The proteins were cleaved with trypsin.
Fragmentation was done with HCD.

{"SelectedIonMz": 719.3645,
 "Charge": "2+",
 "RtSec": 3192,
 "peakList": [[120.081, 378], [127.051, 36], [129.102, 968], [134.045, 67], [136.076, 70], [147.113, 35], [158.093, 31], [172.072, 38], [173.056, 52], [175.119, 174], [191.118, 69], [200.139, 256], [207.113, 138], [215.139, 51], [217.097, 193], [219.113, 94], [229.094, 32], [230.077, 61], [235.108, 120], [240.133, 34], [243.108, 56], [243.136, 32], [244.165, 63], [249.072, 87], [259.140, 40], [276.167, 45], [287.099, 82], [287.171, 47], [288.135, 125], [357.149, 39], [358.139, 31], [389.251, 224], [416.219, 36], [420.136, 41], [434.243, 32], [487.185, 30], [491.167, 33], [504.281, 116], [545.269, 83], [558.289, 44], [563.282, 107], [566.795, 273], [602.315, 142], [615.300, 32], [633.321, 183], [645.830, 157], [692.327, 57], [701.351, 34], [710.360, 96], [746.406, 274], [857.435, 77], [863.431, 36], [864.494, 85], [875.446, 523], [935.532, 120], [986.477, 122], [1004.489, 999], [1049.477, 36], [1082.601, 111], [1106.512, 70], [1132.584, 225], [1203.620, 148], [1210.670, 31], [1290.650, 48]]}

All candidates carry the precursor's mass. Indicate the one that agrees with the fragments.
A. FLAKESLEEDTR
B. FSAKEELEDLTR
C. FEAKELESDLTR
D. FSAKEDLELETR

Option: B; peptide: FSAKEELEDLTR. Matched b and y ions by option: 5 for A, 19 for B, 7 for C and 13 for D.

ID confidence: 99%
Ions assigned: 120.081 [immonium F]; 158.093 [y1-17]; 175.119 [y1]; 200.139 [int AK]; 207.113 [a2]; 215.139 [int LT]; 217.097 [b2-18]; 235.108 [b2]; 243.136 [int EL]; 259.140 [y2-17]; 276.167 [y2]; 287.171 [int SAK]; 288.135 [b3-18]; 389.251 [y3]; 434.243 [b4]; 504.281 [y4]; 545.269 [b5-18]; 563.282 [b5]; 566.795 [y9(2+)]; 602.315 [y10(2+)]; 633.321 [y5]; 645.830 [y11(2+)]; 692.327 [b6]; 710.360 [precursor-18(2+)]; 746.406 [y6]; 857.435 [y7-18]; 875.446 [y7]; 986.477 [y8-18]; 1004.489 [y8]; 1049.477 [b9]; 1132.584 [y9]; 1203.620 [y10]; 1290.650 [y11]